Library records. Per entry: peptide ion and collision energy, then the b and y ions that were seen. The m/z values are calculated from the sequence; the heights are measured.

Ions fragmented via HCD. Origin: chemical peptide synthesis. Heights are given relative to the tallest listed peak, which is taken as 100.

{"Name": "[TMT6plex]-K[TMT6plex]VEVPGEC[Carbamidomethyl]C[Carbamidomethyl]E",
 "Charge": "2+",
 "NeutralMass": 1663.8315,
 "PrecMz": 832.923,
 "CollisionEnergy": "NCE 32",
 "mz": [148.0604, 308.0911, 468.1217, 506.3338, 534.8445, 587.4281, 597.1643, 599.3658, 654.1858, 679.3812, 686.4965, 751.2385, 759.3965, 815.5391, 850.3069, 914.6075, 1068.6818, 1197.7244, 1357.7550],
 "intensity": [2, 37, 25, 11, 14, 31, 1, 37, 2, 19, 14, 79, 9, 100, 5, 72, 5, 13, 2],
 "annotation": ["y_1", "y_2", "y_3", "b_5^2", "b_6^2", "b_1", "y_4", "b_7^2", "y_5", "b_8^2", "b_2", "y_6", "b_9^2", "b_3", "y_7", "b_4", "b_6", "b_7", "b_8"]}

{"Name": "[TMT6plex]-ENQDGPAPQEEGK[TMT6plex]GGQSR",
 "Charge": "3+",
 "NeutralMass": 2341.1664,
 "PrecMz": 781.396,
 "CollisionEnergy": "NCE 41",
 "mz": [175.1190, 262.1510, 359.2128, 390.2096, 431.2588, 447.2310, 459.7696, 473.2557, 504.2525, 524.2908, 588.8121, 601.3143, 652.8414, 701.3678, 716.3412, 736.8864, 773.3627, 785.4128, 813.9235, 861.5104, 870.4155, 871.4370, 918.5319, 935.4662, 941.4526, 976.9893, 992.4877, 1041.0187, 1047.5745, 1084.5347, 1166.5640, 1176.6171, 1295.6066, 1304.6757, 1401.7284, 1472.7655, 1569.8182, 1626.8397],
 "intensity": [22, 6, 38, 4, 2, 8, 26, 27, 15, 16, 4, 17, 3, 65, 100, 6, 74, 7, 64, 1, 11, 6, 19, 1, 32, 1, 4, 2, 9, 5, 3, 8, 2, 3, 16, 7, 2, 3],
 "annotation": ["y_1", "y_2", "b_1", "y_3", "y_6^2", "y_4", "y_7^2", "b_2", "y_5", "y_8^2", "y_9^2", "b_3", "y_10^2", "y_11^2", "b_4", "y_12^2", "b_5", "y_13^2", "y_14^2", "y_6", "b_6", "y_15^2", "y_7", "y_16^2", "b_7", "b_15^2", "y_17^2", "b_16^2", "y_8", "b_17^2", "b_9", "y_9", "b_10", "y_10", "y_11", "y_12", "y_13", "y_14"]}

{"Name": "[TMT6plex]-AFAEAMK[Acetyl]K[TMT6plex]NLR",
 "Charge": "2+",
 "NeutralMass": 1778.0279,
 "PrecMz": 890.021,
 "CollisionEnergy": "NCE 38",
 "mz": [175.1190, 288.2030, 301.2073, 402.2459, 448.2757, 519.3129, 566.3471, 648.3555, 666.3870, 689.4019, 719.3926, 739.9212, 746.4233, 759.5038, 802.9654, 850.4330, 929.6094, 1020.5386, 1060.6499, 1131.6870, 1260.7296, 1331.7667, 1478.8351, 1491.8394, 1604.9235],
 "intensity": [45, 12, 100, 11, 55, 34, 8, 42, 3, 8, 25, 4, 13, 8, 11, 11, 9, 9, 9, 24, 13, 16, 18, 4, 15],
 "annotation": ["y_1", "y_2", "b_1", "y_3", "b_2", "b_3", "y_7^2", "b_4", "y_9^2", "b_8^2", "b_5", "y_10^2", "b_9^2", "y_4", "b_10^2", "b_6", "y_5", "b_7", "y_6", "y_7", "y_8", "y_9", "y_10", "b_9", "b_10"]}

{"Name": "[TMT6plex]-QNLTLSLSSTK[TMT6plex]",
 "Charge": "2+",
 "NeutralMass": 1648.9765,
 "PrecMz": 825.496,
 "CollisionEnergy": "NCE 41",
 "mz": [358.2288, 376.2757, 472.2717, 477.3234, 564.3555, 585.3558, 651.3875, 686.4034, 764.4716, 799.4875, 851.5035, 886.5195, 964.5876, 999.6036, 1065.6353, 1086.6356, 1173.6677, 1178.7194, 1274.7153, 1292.7623],
 "intensity": [76, 44, 100, 26, 26, 54, 39, 57, 15, 26, 29, 25, 13, 5, 10, 6, 1, 3, 1, 4],
 "annotation": ["b_1", "y_1", "b_2", "y_2", "y_3", "b_3", "y_4", "b_4", "y_5", "b_5", "y_6", "b_6", "y_7", "b_7", "y_8", "b_8", "b_9", "y_9", "b_10", "y_10"]}

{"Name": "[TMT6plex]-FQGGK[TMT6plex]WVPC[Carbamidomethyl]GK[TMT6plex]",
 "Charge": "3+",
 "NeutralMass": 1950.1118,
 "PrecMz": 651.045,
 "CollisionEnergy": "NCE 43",
 "mz": [297.1676, 345.6939, 376.2757, 377.2386, 433.2972, 488.8026, 505.2972, 562.3187, 581.8423, 593.3278, 619.3401, 631.3765, 690.3806, 695.4075, 723.9182, 787.9475, 788.4290, 789.4490, 975.5283, 1162.6774],
 "intensity": [2, 3, 15, 26, 28, 35, 15, 5, 28, 24, 8, 11, 100, 2, 2, 2, 2, 9, 3, 2],
 "annotation": ["y_3^2", "y_4^2", "y_1", "b_1", "y_2", "b_5^2", "b_2", "b_3", "b_6^2", "y_3", "b_4", "b_7^2", "y_4", "y_8^2", "y_9^2", "y_10^2", "b_10^2", "y_5", "y_6", "b_6"]}

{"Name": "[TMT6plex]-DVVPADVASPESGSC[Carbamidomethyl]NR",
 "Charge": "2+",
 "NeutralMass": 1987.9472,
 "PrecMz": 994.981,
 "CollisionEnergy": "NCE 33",
 "mz": [175.1190, 345.1971, 444.2656, 543.3340, 593.2460, 640.3867, 680.2781, 711.4238, 723.8175, 826.4508, 906.3734, 925.5192, 993.4055, 996.5563, 1064.4425, 1083.5884, 1163.5110, 1278.5380, 1309.6837, 1349.5751, 1446.6278, 1545.6962, 1644.7646],
 "intensity": [3, 26, 54, 100, 2, 1, 11, 4, 2, 25, 11, 5, 7, 6, 8, 7, 21, 3, 2, 2, 35, 3, 2],
 "annotation": ["y_1", "b_1", "b_2", "b_3", "y_5", "b_4", "y_6", "b_5", "y_14^2", "b_6", "y_8", "b_7", "y_9", "b_8", "y_10", "b_9", "y_11", "y_12", "b_11", "y_13", "y_14", "y_15", "y_16"]}

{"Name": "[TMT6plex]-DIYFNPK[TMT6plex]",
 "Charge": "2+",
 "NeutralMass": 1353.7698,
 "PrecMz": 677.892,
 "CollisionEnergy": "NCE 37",
 "mz": [345.1971, 376.2757, 458.2812, 473.3285, 587.3714, 621.3445, 734.4398, 768.4130, 882.4559, 897.5032, 1010.5872],
 "intensity": [69, 21, 37, 100, 22, 54, 22, 39, 50, 16, 17],
 "annotation": ["b_1", "y_1", "b_2", "y_2", "y_3", "b_3", "y_4", "b_4", "b_5", "y_5", "y_6"]}

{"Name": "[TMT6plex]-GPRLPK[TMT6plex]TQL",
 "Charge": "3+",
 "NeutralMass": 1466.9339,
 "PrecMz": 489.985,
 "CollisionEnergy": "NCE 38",
 "mz": [132.1019, 270.6764, 287.1917, 408.2631, 591.3820, 815.5188],
 "intensity": [17, 100, 50, 17, 50, 50],
 "annotation": ["y_1", "b_3^2", "b_1", "y_5^2", "y_8^2", "y_5"]}

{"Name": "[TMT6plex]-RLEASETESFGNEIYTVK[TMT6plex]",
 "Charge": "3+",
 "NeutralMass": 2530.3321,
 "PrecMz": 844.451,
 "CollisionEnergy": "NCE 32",
 "mz": [314.7026, 376.2757, 386.2713, 458.2585, 475.3441, 508.7823, 573.3036, 576.3918, 616.8196, 628.3979, 690.3538, 699.4351, 718.8646, 739.4551, 758.3983, 775.8860, 786.4671, 840.4073, 852.5392, 896.9494, 915.5097, 978.4810, 981.5818, 1016.5574, 1029.0049, 1078.5391, 1095.6248, 1145.6000, 1152.6462, 1232.6320, 1299.7146, 1379.7004, 1386.7467, 1436.7219, 1550.7648, 1679.8074, 1792.8915],
 "intensity": [2, 48, 2, 5, 27, 4, 19, 52, 23, 4, 10, 2, 21, 90, 1, 40, 1, 100, 24, 30, 5, 8, 9, 2, 3, 2, 4, 9, 9, 8, 2, 4, 2, 4, 4, 5, 2],
 "annotation": ["b_3^2", "y_1", "b_1", "b_6^2", "y_2", "b_7^2", "b_8^2", "y_3", "b_9^2", "b_3", "b_10^2", "b_4", "b_11^2", "y_4", "y_11^2", "b_12^2", "b_5", "b_13^2", "y_5", "b_14^2", "b_6", "b_15^2", "y_6", "b_7", "b_16^2", "b_17^2", "y_7", "b_8", "y_8", "b_9", "y_9", "b_10", "y_10", "b_11", "b_12", "b_13", "b_14"]}

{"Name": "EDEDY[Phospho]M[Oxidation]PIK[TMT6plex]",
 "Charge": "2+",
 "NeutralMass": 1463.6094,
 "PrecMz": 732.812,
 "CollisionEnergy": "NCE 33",
 "mz": [245.0768, 367.2276, 374.1194, 376.2757, 489.1464, 489.3598, 586.4125, 732.1760, 733.4479, 879.2114, 976.4776, 1091.5045],
 "intensity": [6, 3, 1, 38, 2, 7, 100, 5, 9, 2, 3, 2],
 "annotation": ["b_2", "y_4^2", "b_3", "y_1", "b_4", "y_2", "y_3", "b_5", "y_4", "b_6", "y_5", "y_6"]}

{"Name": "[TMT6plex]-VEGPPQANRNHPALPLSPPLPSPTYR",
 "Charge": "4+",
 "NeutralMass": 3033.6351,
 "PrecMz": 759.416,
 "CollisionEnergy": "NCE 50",
 "mz": [175.1190, 268.6450, 329.2386, 338.1823, 360.6874, 439.2299, 458.2812, 477.2548, 514.2822, 515.3027, 533.2847, 536.2827, 589.8276, 612.3555, 623.3148, 646.8491, 709.4082, 715.3785, 720.3675, 733.3992, 763.9049, 772.4323, 799.4235, 833.4516, 837.4668, 855.9655, 904.4919, 908.5039, 930.5043, 1022.5468, 1027.5571, 1114.5891, 1178.6479, 1292.6909, 1324.7260, 1526.8025],
 "intensity": [36, 5, 36, 9, 6, 3, 45, 6, 6, 78, 2, 29, 24, 11, 15, 54, 2, 62, 100, 4, 12, 2, 15, 15, 15, 3, 2, 10, 57, 8, 22, 9, 3, 6, 3, 3],
 "annotation": ["y_1", "y_4^2", "b_1", "y_2", "y_6^2", "y_3", "b_2", "b_11^3", "y_9^2", "b_3", "b_13^3", "y_4", "b_9^2", "b_4", "y_5", "b_10^2", "b_5", "b_11^2", "y_6", "y_20^3", "b_12^2", "b_20^3", "b_13^2", "y_7", "b_6", "b_14^2", "b_15^2", "b_7", "y_8", "b_8", "y_9", "y_10", "b_9", "b_10", "y_12", "b_12"]}

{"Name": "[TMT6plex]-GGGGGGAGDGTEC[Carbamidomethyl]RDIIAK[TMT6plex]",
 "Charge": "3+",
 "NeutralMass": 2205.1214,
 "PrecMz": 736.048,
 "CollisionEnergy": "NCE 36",
 "mz": [287.1917, 344.2131, 376.2757, 401.2346, 447.3128, 458.2561, 515.2775, 552.8235, 560.3969, 572.2990, 643.3361, 673.4810, 696.3793, 700.3575, 767.3311, 788.5079, 815.3845, 823.8732, 872.4059, 880.4152, 915.9337, 931.9650, 960.4758, 973.4537, 1102.4962],
 "intensity": [4, 4, 17, 4, 29, 4, 4, 29, 25, 8, 12, 17, 100, 8, 21, 12, 71, 4, 8, 4, 4, 4, 8, 8, 17],
 "annotation": ["b_1", "b_2", "y_1", "b_3", "y_2", "b_4", "b_5", "y_7^2", "y_3", "b_6", "b_7", "y_4", "y_10^2", "b_8", "b_15^2", "y_5", "b_9", "b_16^2", "b_10", "b_17^2", "b_18^2", "y_17^2", "y_18^2", "b_11", "b_12"]}

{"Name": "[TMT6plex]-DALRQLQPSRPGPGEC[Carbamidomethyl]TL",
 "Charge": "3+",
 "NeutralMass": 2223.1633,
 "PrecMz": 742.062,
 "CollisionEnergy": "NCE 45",
 "mz": [132.1019, 233.1496, 343.2133, 345.1971, 393.1802, 407.2426, 416.2343, 463.7847, 527.8140, 529.3184, 576.3403, 619.8564, 676.2971, 685.4194, 733.3185, 830.3713, 926.5621, 940.4940, 1054.6206, 1170.5571, 1298.6157, 1411.6998],
 "intensity": [19, 21, 47, 100, 7, 12, 87, 12, 42, 57, 3, 10, 11, 16, 3, 21, 7, 5, 8, 17, 5, 4],
 "annotation": ["y_1", "y_2", "b_4^2", "b_1", "y_3", "b_5^2", "b_2", "b_6^2", "b_7^2", "b_3", "b_8^2", "b_9^2", "y_6", "b_4", "y_7", "y_8", "b_6", "y_17^2", "b_7", "y_11", "y_12", "y_13"]}

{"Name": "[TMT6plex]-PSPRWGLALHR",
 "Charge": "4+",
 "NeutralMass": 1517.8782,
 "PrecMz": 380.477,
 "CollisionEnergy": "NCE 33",
 "mz": [156.5926, 175.1190, 213.1346, 248.6532, 305.1952, 312.1779, 334.2081, 414.2550, 425.2619, 427.2477, 455.7585, 496.2990, 512.3005, 547.8190, 553.3225, 596.8385, 604.3611, 910.5096, 1023.5937, 1094.6309],
 "intensity": [24, 55, 12, 7, 2, 77, 15, 10, 41, 6, 100, 28, 66, 50, 7, 6, 4, 4, 2, 2],
 "annotation": ["y_2^2", "y_1", "y_3^2", "y_4^2", "y_5^2", "y_2", "b_4^2", "b_2", "y_3", "b_5^2", "b_6^2", "y_4", "b_7^2", "b_8^2", "y_9^2", "y_10^2", "b_9^2", "b_6", "b_7", "b_8"]}